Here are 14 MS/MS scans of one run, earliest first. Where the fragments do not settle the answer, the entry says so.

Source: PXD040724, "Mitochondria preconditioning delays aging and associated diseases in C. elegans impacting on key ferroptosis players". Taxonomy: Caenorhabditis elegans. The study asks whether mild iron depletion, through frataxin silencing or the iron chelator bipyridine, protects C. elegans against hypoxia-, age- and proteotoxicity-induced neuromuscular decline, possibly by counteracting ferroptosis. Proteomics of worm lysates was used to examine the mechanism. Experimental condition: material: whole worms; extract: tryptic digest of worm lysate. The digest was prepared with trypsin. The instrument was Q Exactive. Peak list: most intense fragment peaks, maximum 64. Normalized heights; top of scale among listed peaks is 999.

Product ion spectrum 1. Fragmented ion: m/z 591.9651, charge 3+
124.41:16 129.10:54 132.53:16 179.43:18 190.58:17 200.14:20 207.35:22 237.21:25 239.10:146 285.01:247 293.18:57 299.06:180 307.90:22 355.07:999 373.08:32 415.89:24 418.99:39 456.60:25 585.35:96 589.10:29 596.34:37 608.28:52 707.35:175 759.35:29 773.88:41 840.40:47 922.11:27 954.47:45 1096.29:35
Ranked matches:
- NIHENVLNDESAYKK, high
Molecular formula: C76H120N22O27
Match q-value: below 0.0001
From protein: DUF19 domain-containing protein (CELE_F55B11.2, O17891)
Species: Caenorhabditis elegans
Measured neutral mass: 1772.873 Da
Labelled peaks:
124.41 16 ?
129.10 54 y1-18
132.53 16 ?
179.43 18 ?
190.58 17 ?
200.14 20 a2
207.35 22 ?
237.21 25 ?
239.10 146 ?
285.01 247 ?
293.18 57 ?
299.06 180 ?
307.90 22 ?
355.07 999 ?
373.08 32 ?
415.89 24 ?
418.99 39 ?
456.60 25 ?
585.35 96 ?
589.10 29 ?
596.34 37 y5
608.28 52 b5
707.35 175 b6
759.35 29 ?
773.88 41 y13^2
840.40 47 y7
922.11 27 ?
954.47 45 y8
1096.29 35 ?

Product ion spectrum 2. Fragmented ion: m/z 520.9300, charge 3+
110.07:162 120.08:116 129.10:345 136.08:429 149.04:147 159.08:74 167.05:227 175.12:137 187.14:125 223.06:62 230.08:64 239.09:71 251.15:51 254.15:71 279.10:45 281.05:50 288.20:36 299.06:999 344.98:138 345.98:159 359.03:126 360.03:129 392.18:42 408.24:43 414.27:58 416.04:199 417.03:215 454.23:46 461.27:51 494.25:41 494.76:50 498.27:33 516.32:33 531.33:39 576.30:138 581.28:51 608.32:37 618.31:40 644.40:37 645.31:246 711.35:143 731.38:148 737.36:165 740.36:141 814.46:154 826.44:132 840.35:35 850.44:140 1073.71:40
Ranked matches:
- TGLGASSHLETGGFAR, very high
Molecular formula: C66H105N21O23
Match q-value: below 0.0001
From protein: Glucose-methanol-choline oxidoreductase N-terminal domain-containing protein (chdh-1, Q18429)
Species: Caenorhabditis elegans
Measured neutral mass: 1559.768 Da
Labelled peaks:
110.07 162 immonium H
120.08 116 immonium F
129.10 345 ?
136.08 429 ?
149.04 147 ?
159.08 74 b2
167.05 227 ?
175.12 137 y1
187.14 125 ?
223.06 62 ?
230.08 64 ?
239.09 71 ?
251.15 51 ?
254.15 71 b3-18
279.10 45 ?
281.05 50 ?
288.20 36 ?
299.06 999 ?
344.98 138 ?
345.98 159 ?
359.03 126 ?
360.03 129 ?
392.18 42 ?
408.24 43 ?
414.27 58 ?
416.04 199 ?
417.03 215 ?
454.23 46 ?
461.27 51 ?
494.25 41 y9^2
494.76 50 ?
498.27 33 ?
516.32 33 ?
531.33 39 ?
576.30 138 ?
581.28 51 y11^2
608.32 37 y6
618.31 40 ?
644.40 37 ?
645.31 246 y13^2
711.35 143 b8
731.38 148 ?
737.36 165 y7
740.36 141 ?
814.46 154 ?
826.44 132 ?
840.35 35 ?
850.44 140 y8
1073.71 40 ?

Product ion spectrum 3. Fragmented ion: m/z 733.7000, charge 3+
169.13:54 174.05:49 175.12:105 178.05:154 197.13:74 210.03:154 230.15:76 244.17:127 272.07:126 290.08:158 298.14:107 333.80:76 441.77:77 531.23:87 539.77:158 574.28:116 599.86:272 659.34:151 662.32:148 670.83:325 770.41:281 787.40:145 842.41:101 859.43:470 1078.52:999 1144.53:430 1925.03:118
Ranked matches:
- TKTQDWVPVNNEQNELQR, high
Molecular formula: C93H147N29O33
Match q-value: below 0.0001
From protein: Prion-like-(Q/N-rich)-domain-bearing protein (CELE_Y43F8B.1, B7FAR9)
Species: Caenorhabditis elegans
Measured neutral mass: 2198.078 Da
Labelled peaks:
169.13 54 int(VP-28)
174.05 49 ?
175.12 105 y1
178.05 154 ?
197.13 74 int(VP)
210.03 154 ?
230.15 76 b2
244.17 127 ?
272.07 126 ?
290.08 158 ?
298.14 107 ?
333.80 76 ?
441.77 77 ?
531.23 87 ?
539.77 158 ?
574.28 116 b5
599.86 272 ?
659.34 151 y5
662.32 148 y11-17^2
670.83 325 y11^2
770.41 281 ?
787.40 145 y6
842.41 101 ?
859.43 470 b7
1078.52 999 ?
1144.53 430 y9
1925.03 118 ?

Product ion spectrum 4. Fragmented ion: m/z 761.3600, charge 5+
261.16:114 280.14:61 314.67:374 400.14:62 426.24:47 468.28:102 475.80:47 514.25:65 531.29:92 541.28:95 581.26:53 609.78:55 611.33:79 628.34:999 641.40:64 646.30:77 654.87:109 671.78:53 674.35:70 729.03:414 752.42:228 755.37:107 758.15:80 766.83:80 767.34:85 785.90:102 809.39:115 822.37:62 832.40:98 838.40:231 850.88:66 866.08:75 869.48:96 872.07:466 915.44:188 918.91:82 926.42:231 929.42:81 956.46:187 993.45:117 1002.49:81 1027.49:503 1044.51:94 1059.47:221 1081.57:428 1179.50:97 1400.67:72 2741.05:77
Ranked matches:
- FLAAHAGSSNAYTSSDHTNYHFDVKPDQLPGALDR, high
Molecular formula: C167H244N48O55
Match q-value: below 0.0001
From protein: Insulin-degrading enzyme (CELE_F44E7.4, O16249)
Species: Caenorhabditis elegans
Measured neutral mass: 3801.764 Da
Labelled peaks:
261.16 114 b2
280.14 61 int(AAH)
314.67 374 y6^2
400.14 62 ?
426.24 47 y8-18^2
468.28 102 ?
475.80 47 ?
514.25 65 b11^2
531.29 92 y5
541.28 95 y10^2
581.26 53 ?
609.78 55 ?
611.33 79 b6
628.34 999 y6
641.40 64 ?
646.30 77 b13^2
654.87 109 y12^2
671.78 53 ?
674.35 70 ?
729.03 414 ?
752.42 228 ?
755.37 107 b8
758.15 80 ?
766.83 80 ?
767.34 85 ?
785.90 102 y14^2
809.39 115 ?
822.37 62 ?
832.40 98 ?
838.40 231 ?
850.88 66 b17-17^2
866.08 75 ?
869.48 96 y8
872.07 466 ?
915.44 188 ?
918.91 82 ?
926.42 231 ?
929.42 81 ?
956.46 187 b10
993.45 117 ?
1002.49 81 ?
1027.49 503 b11
1044.51 94 ?
1059.47 221 ?
1081.57 428 y10
1179.50 97 ?
1400.67 72 ?
2741.05 77 ?

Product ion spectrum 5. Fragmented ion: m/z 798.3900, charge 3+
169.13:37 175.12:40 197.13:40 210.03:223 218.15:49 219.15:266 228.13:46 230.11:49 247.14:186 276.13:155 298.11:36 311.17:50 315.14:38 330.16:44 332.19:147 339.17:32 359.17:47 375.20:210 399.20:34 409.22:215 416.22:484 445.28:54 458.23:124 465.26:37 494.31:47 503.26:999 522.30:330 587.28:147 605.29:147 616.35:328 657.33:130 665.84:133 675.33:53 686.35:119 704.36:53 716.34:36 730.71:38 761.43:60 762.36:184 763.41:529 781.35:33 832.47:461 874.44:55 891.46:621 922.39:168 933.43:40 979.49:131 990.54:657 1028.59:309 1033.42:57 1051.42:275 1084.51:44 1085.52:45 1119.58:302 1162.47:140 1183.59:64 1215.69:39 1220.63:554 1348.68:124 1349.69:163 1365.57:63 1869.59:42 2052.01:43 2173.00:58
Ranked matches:
- SALHIPAAAPVWQEC(cam)SDDINAK, very high
Molecular formula: C104H161N29O34S
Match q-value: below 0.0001
From protein: Carboxypeptidase (ctsa-2, Q94269)
Species: Caenorhabditis elegans
Measured neutral mass: 2392.148 Da
Labelled peaks:
169.13 37 ?
175.12 40 ?
197.13 40 ?
210.03 223 ?
218.15 49 y2
219.15 266 ?
228.13 46 ?
230.11 49 ?
247.14 186 ?
276.13 155 ?
298.11 36 ?
311.17 50 int(PAAA)
315.14 38 ?
330.16 44 ?
332.19 147 y3
339.17 32 ?
359.17 47 ?
375.20 210 ?
399.20 34 ?
409.22 215 b4
416.22 484 ?
445.28 54 y4
458.23 124 ?
465.26 37 b10^2
494.31 47 a5
503.26 999 ?
522.30 330 b5
587.28 147 ?
605.29 147 ?
616.35 328 ?
657.33 130 y6-18
665.84 133 ?
675.33 53 y6
686.35 119 ?
704.36 53 ?
716.34 36 ?
730.71 38 ?
761.43 60 b8
762.36 184 y7
763.41 529 ?
781.35 33 y13^2
832.47 461 b9
874.44 55 ?
891.46 621 ?
922.39 168 y8
933.43 40 ?
979.49 131 ?
990.54 657 ?
1028.59 309 b11
1033.42 57 y9-18
1051.42 275 y9
1084.51 44 ?
1085.52 45 ?
1119.58 302 ?
1162.47 140 y10-17
1183.59 64 ?
1215.69 39 ?
1220.63 554 ?
1348.68 124 ?
1349.69 163 ?
1365.57 63 y11
1869.59 42 ?
2052.01 43 ?
2173.00 58 ?
Probable second peptide in the scan: VFQTEVQFISPSGR, 2+, precursor 797.91. Ions: y1 175.12, b2 247.14, b3 375.20, y4 416.22, y5 503.26, b5 605.29, b6 704.36, y7 763.41, y8 891.46, b8 979.49, y9 990.54, y10 1119.58, y11 1220.63, y12 1348.68

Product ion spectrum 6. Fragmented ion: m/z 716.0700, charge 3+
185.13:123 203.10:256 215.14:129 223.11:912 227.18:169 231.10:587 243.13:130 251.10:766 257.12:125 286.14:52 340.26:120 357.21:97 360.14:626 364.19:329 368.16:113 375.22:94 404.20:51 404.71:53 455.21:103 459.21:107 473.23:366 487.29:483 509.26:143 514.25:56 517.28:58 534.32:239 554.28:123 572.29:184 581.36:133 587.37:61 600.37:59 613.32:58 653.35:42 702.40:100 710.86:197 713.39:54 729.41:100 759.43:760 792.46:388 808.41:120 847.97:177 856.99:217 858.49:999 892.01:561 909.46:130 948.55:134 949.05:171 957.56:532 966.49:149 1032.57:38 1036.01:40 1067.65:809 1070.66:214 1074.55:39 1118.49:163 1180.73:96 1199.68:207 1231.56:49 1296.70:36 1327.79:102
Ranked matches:
- SYIAQGQAFIPLKEIPAATK, high
Molecular formula: C100H160N24O28
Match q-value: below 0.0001
From protein: Coatomer subunit epsilon (cope-1, O62246)
Species: Caenorhabditis elegans
Measured neutral mass: 2145.188 Da
Labelled peaks:
185.13 123 ?
203.10 256 ?
215.14 129 ?
223.11 912 a2
227.18 169 ?
231.10 587 ?
243.13 130 ?
251.10 766 b2
257.12 125 int(AQG)
286.14 52 ?
340.26 120 ?
357.21 97 ?
360.14 626 ?
364.19 329 b3
368.16 113 ?
375.22 94 ?
404.20 51 int(GQAF)
404.71 53 ?
455.21 103 ?
459.21 107 ?
473.23 366 ?
487.29 483 y5
509.26 143 ?
514.25 56 ?
517.28 58 ?
534.32 239 y10^2
554.28 123 ?
572.29 184 ?
581.36 133 int(PLKEI)
587.37 61 ?
600.37 59 y6
613.32 58 ?
653.35 42 ?
702.40 100 ?
710.86 197 ?
713.39 54 ?
729.41 100 y7
759.43 760 ?
792.46 388 y15^2
808.41 120 ?
847.97 177 y16-17^2
856.99 217 ?
858.49 999 ?
892.01 561 y17^2
909.46 130 ?
948.55 134 y18^2
949.05 171 y18^2 M+1
957.56 532 ?
966.49 149 ?
1032.57 38 ?
1036.01 40 ?
1067.65 809 y10
1070.66 214 ?
1074.55 39 ?
1118.49 163 ?
1180.73 96 y11
1199.68 207 ?
1231.56 49 ?
1296.70 36 ?
1327.79 102 y12
Probable second peptide in the scan: TEELVVGDIVEVK, 2+, precursor 715.39. Ions: b2 231.10, b3 360.14, y3 375.22, b4 473.23, b5 572.29, y5 587.37, y7 759.43, y8 858.49, y9 957.56, y11 1199.68

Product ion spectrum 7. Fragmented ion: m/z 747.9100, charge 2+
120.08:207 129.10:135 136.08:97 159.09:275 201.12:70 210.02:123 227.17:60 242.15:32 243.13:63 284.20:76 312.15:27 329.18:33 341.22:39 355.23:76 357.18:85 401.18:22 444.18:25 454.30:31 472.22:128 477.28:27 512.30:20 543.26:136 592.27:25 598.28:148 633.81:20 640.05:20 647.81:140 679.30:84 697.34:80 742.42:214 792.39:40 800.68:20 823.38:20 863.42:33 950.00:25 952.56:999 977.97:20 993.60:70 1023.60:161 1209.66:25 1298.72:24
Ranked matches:
- ADVWAPLPNLATAR, high
Molecular formula: C68H107N19O19
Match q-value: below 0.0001
From protein: BTB domain-containing protein (ivns-1, Q21854)
Species: Caenorhabditis elegans
Measured neutral mass: 1493.805 Da
Labelled peaks:
120.08 207 ?
129.10 135 ?
136.08 97 ?
159.09 275 immonium W
201.12 70 ?
210.02 123 ?
227.17 60 ?
242.15 32 ?
243.13 63 ?
284.20 76 ?
312.15 27 ?
329.18 33 ?
341.22 39 ?
355.23 76 ?
357.18 85 ?
401.18 22 ?
444.18 25 ?
454.30 31 ?
472.22 128 b4
477.28 27 ?
512.30 20 y10^2
543.26 136 b5
592.27 25 ?
598.28 148 ?
633.81 20 ?
640.05 20 ?
647.81 140 ?
679.30 84 ?
697.34 80 ?
742.42 214 y7
792.39 40 ?
800.68 20 ?
823.38 20 ?
863.42 33 ?
950.00 25 ?
952.56 999 y9
977.97 20 ?
993.60 70 ?
1023.60 161 y10
1209.66 25 y11
1298.72 24 ?

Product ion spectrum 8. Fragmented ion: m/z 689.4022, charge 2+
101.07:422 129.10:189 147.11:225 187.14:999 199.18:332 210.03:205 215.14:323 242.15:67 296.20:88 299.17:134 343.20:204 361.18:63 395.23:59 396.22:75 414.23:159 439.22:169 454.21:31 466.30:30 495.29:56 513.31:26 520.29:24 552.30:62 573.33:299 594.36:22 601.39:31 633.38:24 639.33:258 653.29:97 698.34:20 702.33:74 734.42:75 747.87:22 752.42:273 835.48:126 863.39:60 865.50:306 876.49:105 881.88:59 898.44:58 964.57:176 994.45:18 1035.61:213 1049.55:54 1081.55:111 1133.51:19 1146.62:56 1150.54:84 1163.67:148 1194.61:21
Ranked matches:
- TIQAVIISIYEK, very high
Molecular formula: C64H108N14O19
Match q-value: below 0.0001
From protein: Profilin-3 (pfn-3, Q21193)
Species: Caenorhabditis elegans
Measured neutral mass: 1376.790 Da
Labelled peaks:
101.07 422 immonium Q
129.10 189 y1-18
147.11 225 y1
187.14 999 a2
199.18 332 ?
210.03 205 ?
215.14 323 b2
242.15 67 int(IQ)
296.20 88 ?
299.17 134 int(QAV)
343.20 204 b3
361.18 63 ?
395.23 59 ?
396.22 75 b4-18
414.23 159 b4
439.22 169 y3
454.21 31 ?
466.30 30 ?
495.29 56 b5-18
513.31 26 b5
520.29 24 ?
552.30 62 y4
573.33 299 y10-18^2
594.36 22 ?
601.39 31 ?
633.38 24 ?
639.33 258 y5
653.29 97 ?
698.34 20 ?
702.33 74 ?
734.42 75 y6-18
747.87 22 ?
752.42 273 y6
835.48 126 ?
863.39 60 ?
865.50 306 y7
876.49 105 ?
881.88 59 ?
898.44 58 ?
964.57 176 y8
994.45 18 ?
1035.61 213 y9
1049.55 54 ?
1081.55 111 ?
1133.51 19 ?
1146.62 56 ?
1150.54 84 ?
1163.67 148 y10
1194.61 21 ?

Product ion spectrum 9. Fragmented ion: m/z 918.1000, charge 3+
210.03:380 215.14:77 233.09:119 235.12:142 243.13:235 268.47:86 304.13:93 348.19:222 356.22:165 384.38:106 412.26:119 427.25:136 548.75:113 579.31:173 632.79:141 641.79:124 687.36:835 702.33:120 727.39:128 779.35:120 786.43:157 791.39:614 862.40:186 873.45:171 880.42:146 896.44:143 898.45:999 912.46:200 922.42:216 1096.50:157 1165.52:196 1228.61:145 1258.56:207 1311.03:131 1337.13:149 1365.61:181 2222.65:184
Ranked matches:
- AMTLNYQHHWIVDNMPVTFC(cam)FK, high
Molecular formula: C126H182N32O32S3
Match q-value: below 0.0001
From protein: Transmembrane 9 superfamily member (tag-123, O17388)
Species: Caenorhabditis elegans
Measured neutral mass: 2751.278 Da
Labelled peaks:
210.03 380 ?
215.14 77 ?
233.09 119 ?
235.12 142 ?
243.13 235 ?
268.47 86 ?
304.13 93 b3
348.19 222 int(VTF)
356.22 165 ?
384.38 106 ?
412.26 119 ?
427.25 136 ?
548.75 113 b9^2
579.31 173 ?
632.79 141 ?
641.79 124 b10^2
687.36 835 ?
702.33 120 y5
727.39 128 ?
779.35 120 ?
786.43 157 ?
791.39 614 ?
862.40 186 b14^2
873.45 171 ?
880.42 146 ?
896.44 143 ?
898.45 999 y7
912.46 200 ?
922.42 216 ?
1096.50 157 b9
1165.52 196 ?
1228.61 145 ?
1258.56 207 y10
1311.03 131 ?
1337.13 149 ?
1365.61 181 ?
2222.65 184 ?

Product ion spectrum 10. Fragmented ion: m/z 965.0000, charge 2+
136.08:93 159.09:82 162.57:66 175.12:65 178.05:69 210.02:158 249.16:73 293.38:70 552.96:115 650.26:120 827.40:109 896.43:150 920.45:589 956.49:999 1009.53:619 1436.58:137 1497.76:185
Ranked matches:
- QFRPLYDIPFMFQAR, high
Molecular formula: C92H133N23O21S
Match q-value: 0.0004
From protein: Staphylococcal nuclease domain-containing protein 1 (tsn-1, Q19328)
Species: Caenorhabditis elegans
Measured neutral mass: 1927.985 Da
Labelled peaks:
136.08 93 immonium Y
159.09 82 ?
162.57 66 ?
175.12 65 y1
178.05 69 ?
210.02 158 ?
249.16 73 ?
293.38 70 ?
552.96 115 ?
650.26 120 ?
827.40 109 ?
896.43 150 y7
920.45 589 b7
956.49 999 precursor-17^2
1009.53 619 y8
1436.58 137 ?
1497.76 185 y12

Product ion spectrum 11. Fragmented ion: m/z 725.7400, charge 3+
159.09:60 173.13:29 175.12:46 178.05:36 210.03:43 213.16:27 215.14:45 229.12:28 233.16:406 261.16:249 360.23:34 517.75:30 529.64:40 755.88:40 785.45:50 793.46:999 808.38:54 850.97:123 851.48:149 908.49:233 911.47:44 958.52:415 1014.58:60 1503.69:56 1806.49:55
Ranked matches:
- FLVDDPQTINIFNTIIRR, high
Molecular formula: C99H159N27O28
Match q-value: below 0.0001
From protein: Piwi-like protein 1 (prg-1, P90786)
Species: Caenorhabditis elegans
Measured neutral mass: 2174.198 Da
Labelled peaks:
159.09 60 ?
173.13 29 ?
175.12 46 y1
178.05 36 ?
210.03 43 ?
213.16 27 int(LV)
215.14 45 int(TI)
229.12 28 ?
233.16 406 a2
261.16 249 b2
360.23 34 b3
517.75 30 ?
529.64 40 ?
755.88 40 ?
785.45 50 ?
793.46 999 y13^2
808.38 54 ?
850.97 123 y14^2
851.48 149 y14^2 M+1
908.49 233 y15^2
911.47 44 ?
958.52 415 ?
1014.58 60 y17^2
1503.69 56 ?
1806.49 55 ?

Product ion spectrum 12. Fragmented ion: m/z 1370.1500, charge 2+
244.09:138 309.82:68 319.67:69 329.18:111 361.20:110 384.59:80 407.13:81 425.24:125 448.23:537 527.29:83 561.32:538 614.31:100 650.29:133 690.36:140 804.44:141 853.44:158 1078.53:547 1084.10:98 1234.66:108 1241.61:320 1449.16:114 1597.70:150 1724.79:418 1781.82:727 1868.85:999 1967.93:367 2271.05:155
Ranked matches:
- AGDLLGSGTVSGPEEGAYGSMLELSWR, very high
Molecular formula: C118H183N31O42S
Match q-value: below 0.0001
From protein: Fumarylacetoacetase (fah-1, Q94272)
Species: Caenorhabditis elegans
Measured neutral mass: 2738.285 Da
Labelled peaks:
244.09 138 b3
309.82 68 ?
319.67 69 ?
329.18 111 ?
361.20 110 y2
384.59 80 ?
407.13 81 ?
425.24 125 ?
448.23 537 y3
527.29 83 b6
561.32 538 y4
614.31 100 b7
650.29 133 ?
690.36 140 y5
804.44 141 ?
853.44 158 b10-18
1078.53 547 y9
1084.10 98 ?
1234.66 108 ?
1241.61 320 b14
1449.16 114 ?
1597.70 150 ?
1724.79 418 y15
1781.82 727 y16
1868.85 999 y17
1967.93 367 y18
2271.05 155 ?

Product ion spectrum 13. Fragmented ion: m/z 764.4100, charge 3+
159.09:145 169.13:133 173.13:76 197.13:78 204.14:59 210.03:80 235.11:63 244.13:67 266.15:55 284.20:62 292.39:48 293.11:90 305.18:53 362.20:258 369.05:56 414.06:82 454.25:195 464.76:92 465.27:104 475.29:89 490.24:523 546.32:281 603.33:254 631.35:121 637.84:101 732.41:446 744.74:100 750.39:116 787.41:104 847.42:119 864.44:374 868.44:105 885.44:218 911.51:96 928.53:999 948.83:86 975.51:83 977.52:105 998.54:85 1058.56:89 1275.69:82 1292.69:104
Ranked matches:
- SLPSVYAIGEPSLLNFLPSMR, high
Molecular formula: C105H167N25O30S
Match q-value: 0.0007
From protein: glucuronosyltransferase (ugt-1, Q17403)
Species: Caenorhabditis elegans
Measured neutral mass: 2290.208 Da
Labelled peaks:
159.09 145 ?
169.13 133 ?
173.13 76 a2
197.13 78 ?
204.14 59 ?
210.03 80 ?
235.11 63 ?
244.13 67 ?
266.15 55 ?
284.20 62 ?
292.39 48 ?
293.11 90 ?
305.18 53 ?
362.20 258 ?
369.05 56 ?
414.06 82 ?
454.25 195 ?
464.76 92 ?
465.27 104 ?
475.29 89 ?
490.24 523 y4
546.32 281 ?
603.33 254 y5
631.35 121 int(PSVYAI)
637.84 101 y11^2
732.41 446 ?
744.74 100 ?
750.39 116 y6
787.41 104 y14^2
847.42 119 y7-17
864.44 374 y7
868.44 105 ?
885.44 218 ?
911.51 96 ?
928.53 999 ?
948.83 86 ?
975.51 83 ?
977.52 105 y8
998.54 85 ?
1058.56 89 ?
1275.69 82 ?
1292.69 104 ?

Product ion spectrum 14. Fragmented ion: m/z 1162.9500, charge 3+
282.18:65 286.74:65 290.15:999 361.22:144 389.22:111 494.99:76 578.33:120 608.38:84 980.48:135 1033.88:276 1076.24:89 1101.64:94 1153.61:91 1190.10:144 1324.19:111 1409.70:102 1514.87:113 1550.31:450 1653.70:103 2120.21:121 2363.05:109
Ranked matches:
- FAAVPLAGLGVIGIYDVNEPGKLPDGVMDGIFNK, low
Measured neutral mass: 3485.828 Da
Labelled peaks:
282.18 65 int(PLA)
286.74 65 ?
290.15 999 b3
361.22 144 a4
389.22 111 b4
494.99 76 ?
578.33 120 y5
608.38 84 ?
980.48 135 y9
1033.88 276 ?
1076.24 89 ?
1101.64 94 ?
1153.61 91 ?
1190.10 144 ?
1324.19 111 y25^2
1409.70 102 ?
1514.87 113 ?
1550.31 450 ?
1653.70 103 ?
2120.21 121 ?
2363.05 109 ?